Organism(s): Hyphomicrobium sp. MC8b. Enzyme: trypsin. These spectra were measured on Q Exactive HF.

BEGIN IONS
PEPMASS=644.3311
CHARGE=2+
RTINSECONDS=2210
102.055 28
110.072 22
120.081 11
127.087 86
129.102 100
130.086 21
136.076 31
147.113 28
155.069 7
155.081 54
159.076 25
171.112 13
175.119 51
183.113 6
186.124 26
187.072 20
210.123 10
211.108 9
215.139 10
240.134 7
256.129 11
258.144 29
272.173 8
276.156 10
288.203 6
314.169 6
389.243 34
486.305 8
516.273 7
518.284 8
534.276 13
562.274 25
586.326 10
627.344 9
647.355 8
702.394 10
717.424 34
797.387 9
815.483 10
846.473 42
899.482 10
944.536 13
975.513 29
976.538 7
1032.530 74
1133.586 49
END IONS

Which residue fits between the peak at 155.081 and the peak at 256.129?
The two peaks differ by 101.048; this matches threonine (T), residue mass 101.048.

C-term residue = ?
R = arginine.

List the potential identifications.
GPTGEENTLTLR
Reliability: secure

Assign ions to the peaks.
- y1, 175.119
- y2, 288.203
- y6, 717.424
- y7, 846.473
- y8, 975.513
- y9, 1032.530
- y10, 1133.586
- b2, 155.081
- b3, 256.129
- a2, 127.087
- internal TG, 159.076
- internal GE, 187.072
- internal TL, 215.139
- immonium E, 102.055

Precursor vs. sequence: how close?
+0.8 ppm, based on a calculated m/z of 644.3306.

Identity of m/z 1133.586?
The signal at m/z 1133.586 corresponds to y10, namely the last 10 residues (TGEENTLTLR), charge 1+.

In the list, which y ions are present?
y1, y2, y6, y7, y8, y9 and y10.